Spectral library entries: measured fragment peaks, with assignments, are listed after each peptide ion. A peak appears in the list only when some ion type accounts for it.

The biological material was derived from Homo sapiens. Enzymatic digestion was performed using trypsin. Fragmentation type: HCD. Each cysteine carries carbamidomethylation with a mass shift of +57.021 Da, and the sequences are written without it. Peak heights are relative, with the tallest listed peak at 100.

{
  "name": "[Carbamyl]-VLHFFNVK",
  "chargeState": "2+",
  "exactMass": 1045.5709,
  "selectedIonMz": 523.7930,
  "peaks": {"84.081": [32, "imm(K-NH3)"], "86.097": [69, "imm(L/I)"], "87.056": [12, "imm(N)"], "110.072": [100, "imm(H)"], "115.087": [48, "a1"], "120.081": [14, "imm(F)"], "129.102": [43, "y1-H2O"], "130.086": [35, "y1-NH3"], "143.081": [45, "b1"], "147.113": [43, "y1"], "223.155": [10, "int(LH-CO)"], "228.170": [3, "a2"], "234.123": [6, "int(FN-CO)"], "246.181": [11, "y2"], "251.150": [18, "int(LH)"], "256.165": [2, "b2"], "257.140": [9, "int(HF-CO)"], "262.118": [10, "int(FN)"], "267.148": [3, "int(FF-CO)"], "285.134": [21, "int(HF)"], "295.143": [7, "int(FF)"], "343.197": [6, "y3-NH3"], "360.224": [10, "y3"], "361.186": [2, "int(FNV)"], "365.228": [4, "a3"], "393.224": [18, "b3"], "396.213": [47, "y6++"], "398.219": [7, "int(LHF)"], "409.186": [19, "int(FFN)"], "432.200": [3, "int(HFF)"], "452.757": [8, "y7++"], "507.293": [22, "y4"], "540.294": [11, "b4"], "546.246": [14, "int(HFFN)"], "654.359": [34, "y5"], "687.358": [7, "b5"], "791.419": [17, "y6"], "801.404": [7, "b6"], "904.502": [3, "y7"]}
}
Probability: 99%

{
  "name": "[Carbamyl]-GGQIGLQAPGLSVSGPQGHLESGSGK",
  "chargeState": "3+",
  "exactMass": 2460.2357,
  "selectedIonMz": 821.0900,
  "peaks": {"204.134": [6, "y2"], "226.119": [5, "int(APG)"], "268.165": [15, "int(PGL)"], "286.114": [100, "b3"], "299.171": [25, "int(GQI)"], "348.188": [11, "y4"], "355.197": [6, "int(PGLS)"], "370.209": [12, "int(GLQA)"], "371.205": [6, "a4"], "399.198": [42, "b4"], "435.220": [18, "y5"], "456.221": [44, "b5"], "564.263": [16, "y6"], "569.308": [10, "b6"], "677.347": [17, "y7"], "814.407": [5, "y8"], "847.429": [66, "y18++"], "871.427": [12, "y9"], "882.947": [6, "y19++"], "1096.529": [26, "y11"], "1153.567": [28, "y12"], "1240.595": [47, "y13"], "1339.670": [12, "y14"], "1340.662": [12, "y14 iso1"], "1426.695": [20, "y15"], "1693.857": [21, "y18"]}
}
Probability: 99%

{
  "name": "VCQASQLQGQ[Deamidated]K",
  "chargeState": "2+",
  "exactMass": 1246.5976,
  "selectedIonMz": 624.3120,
  "peaks": {"101.072": [33, "imm(Q)"], "129.103": [29, "y1-H2O"], "130.087": [16, "y1-NH3"], "133.044": [25, "imm(C(cam))"], "147.114": [30, "y1"], "198.088": [7, "int(SQ-H2O)"], "200.104": [8, "int(QA)"], "216.100": [8, "int(SQ)"], "232.113": [38, "a2"], "260.108": [99, "b2"], "276.157": [6, "y2"], "287.137": [7, "int(QAS)"], "289.098": [41, "int(CQ)"], "333.179": [38, "y3"], "360.136": [19, "int(CQA)"], "388.168": [18, "b3"], "443.228": [10, "y4-H2O"], "444.211": [14, "y4-NH3"], "459.205": [8, "b4"], "461.238": [24, "y4"], "485.754": [23, "y9-H2O++"], "565.769": [12, "y10-H2O++"], "566.267": [26, "y10-NH3++"], "574.323": [21, "y5"], "574.775": [25, "y10++"], "685.358": [7, "y6-NH3"], "702.388": [16, "y6"], "789.413": [71, "y7"], "860.451": [100, "y8"], "970.505": [13, "y9-H2O"], "971.486": [58, "y9-NH3"], "988.511": [76, "y9"], "1148.537": [5, "y10"]}
}
Probability: 99%

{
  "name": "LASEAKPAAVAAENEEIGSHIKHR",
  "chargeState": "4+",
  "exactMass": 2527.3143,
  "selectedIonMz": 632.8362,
  "peaks": {"102.055": [21, "imm(E)"], "110.072": [23, "imm(H)"], "115.087": [15, "int(AA-CO)"], "143.081": [15, "int(AA)"], "157.133": [100, "a2"], "169.097": [25, "int(PA)"], "171.113": [10, "int(AV)"], "173.091": [15, "int(EA-CO)"], "175.119": [72, "y1"], "185.128": [58, "b2"], "189.087": [11, "int(SE-CO)"], "200.139": [44, "int(AK)"], "201.086": [21, "int(EA)"], "217.082": [25, "int(SE)"], "226.081": [15, "int(EN-H2O)"], "240.133": [45, "int(PAA)"], "242.149": [10, "int(AAV)"], "244.092": [24, "int(EN)"], "270.108": [12, "int(ASE-H2O)"], "288.118": [20, "int(ASE)"], "312.177": [57, "y2"], "315.129": [9, "int(AEN)"], "339.203": [27, "int(PAAV)"], "368.228": [13, "int(AKPA)"], "373.132": [19, "int(ENE)"], "417.735": [20, "y7++"], "440.271": [58, "y3"], "474.280": [19, "y8++"], "529.794": [11, "y9-H2O++"], "538.799": [13, "y9++"], "553.357": [29, "y4"], "603.319": [11, "y10++"], "651.828": [11, "y11-NH3++"], "660.342": [40, "y11++"], "690.415": [23, "y5"], "715.856": [12, "y12-H2O++"], "716.359": [17, "y12-NH3++"], "724.862": [16, "y12++"], "725.362": [20, "y12++ iso1"], "760.378": [29, "y13++"], "777.443": [19, "y6"], "795.896": [33, "y14++"], "834.468": [97, "y7"], "839.462": [47, "b9"], "938.522": [20, "b10"], "947.558": [36, "y8"], "956.485": [14, "y18-NH3++"], "964.996": [39, "y18++"], "1076.592": [25, "y9"], "1205.631": [10, "y10"]}
}
Probability: 99%